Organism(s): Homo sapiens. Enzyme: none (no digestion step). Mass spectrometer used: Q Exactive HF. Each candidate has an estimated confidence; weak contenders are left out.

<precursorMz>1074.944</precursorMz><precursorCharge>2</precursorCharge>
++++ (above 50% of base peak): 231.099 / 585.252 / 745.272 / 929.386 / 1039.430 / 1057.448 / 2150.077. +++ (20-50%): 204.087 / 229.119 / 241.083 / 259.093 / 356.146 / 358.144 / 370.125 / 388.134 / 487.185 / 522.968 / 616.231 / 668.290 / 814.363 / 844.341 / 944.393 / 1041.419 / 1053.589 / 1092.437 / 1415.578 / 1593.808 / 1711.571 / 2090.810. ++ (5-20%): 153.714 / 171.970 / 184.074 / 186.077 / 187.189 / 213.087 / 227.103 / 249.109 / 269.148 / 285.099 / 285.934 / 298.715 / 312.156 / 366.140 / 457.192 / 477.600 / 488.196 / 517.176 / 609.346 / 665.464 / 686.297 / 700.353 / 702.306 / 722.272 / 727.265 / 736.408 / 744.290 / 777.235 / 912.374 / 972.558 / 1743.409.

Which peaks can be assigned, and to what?
y2 +ET at 249.109; y9 at 1092.437; b2 +PE at 227.103; b3 +E at 356.146; b4 +T at 457.192; b5 +Q at 585.252; b6 +T at 686.297; b7 +Q at 814.363; b8 +D at 929.386; b9 +Q at 1057.448; y2-H2O at 231.099; b6-H2O at 668.290; b8-NH3 at 912.374; b9-H2O at 1039.430; internal PME at 358.144; internal EEE-H2O at 370.125; internal EEE at 388.134; internal PMEE at 487.185; internal EETQ at 488.196; internal EEEE at 517.176; internal PMEEE at 616.231; internal PMEEEE at 745.272

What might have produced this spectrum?
  PEETQTQDQPMEEEEVET	confident

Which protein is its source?
Heat shock protein HSP 90-alpha A2 (HSP90AA2P, Q14568), residues 2 to 19; number of other genes with the same peptide: 1.

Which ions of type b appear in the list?
b2, b3, b4, b5, b6, b7, b8 and b9.